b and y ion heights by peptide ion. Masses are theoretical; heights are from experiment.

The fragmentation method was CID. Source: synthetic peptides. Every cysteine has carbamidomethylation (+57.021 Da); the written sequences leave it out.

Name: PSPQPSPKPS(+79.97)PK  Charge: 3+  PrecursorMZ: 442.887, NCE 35
185.092; 60 b2 | 244.166; 70 y2 | 367.186; 10 y6^2+ | 410.203; 1000 b4 | 459.228; 20 y8^2+ |
508.217; 20 y4 | 523.258; 60 y9^2+ | 542.247; 20 b10^2+ | 571.784; 270 y10^2+ | 590.774; 10 b11^2+ |
594.288; 30 b6 | 615.300; 70 y11^2+ | 733.364; 20 y6 | 917.449; 40 y8

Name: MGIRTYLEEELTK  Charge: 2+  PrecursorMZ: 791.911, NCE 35
248.160; 122 y2 | 361.245; 195 y3 | 458.254; 98 b4 | 482.750; 73 b8^2+ | 490.287; 268 y4 |
512.763; 24 y8^2+ | 547.271; 195 b9^2+ | 559.302; 73 b5 | 611.792; 317 b10^2+ | 619.330; 317 y5 |
641.338; 73 y10^2+ | 668.334; 98 b11^2+ | 697.880; 49 y11^2+ | 718.858; 342 b12^2+ | 722.365; 171 b6 |
726.391; 73 y12^2+ | 748.372; 146 y6 | 835.449; 342 b7 | 861.456; 98 y7 | 964.492; 708 b8 |
1024.520; 73 y8 | 1093.535; 659 b9 | 1125.567; 122 y9 | 1222.577; 1000 b10 | 1335.661; 927 b11 |
1436.709; 415 b12

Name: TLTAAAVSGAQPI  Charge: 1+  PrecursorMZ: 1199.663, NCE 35
529.298; 30 b6 | 572.304; 50 y6 | 628.366; 140 b7 | 671.372; 20 y7 | 715.398; 70 b8 |
742.409; 20 y8 | 772.420; 60 b9 | 843.457; 460 b10 | 971.516; 1000 b11 | 1068.568; 40 b12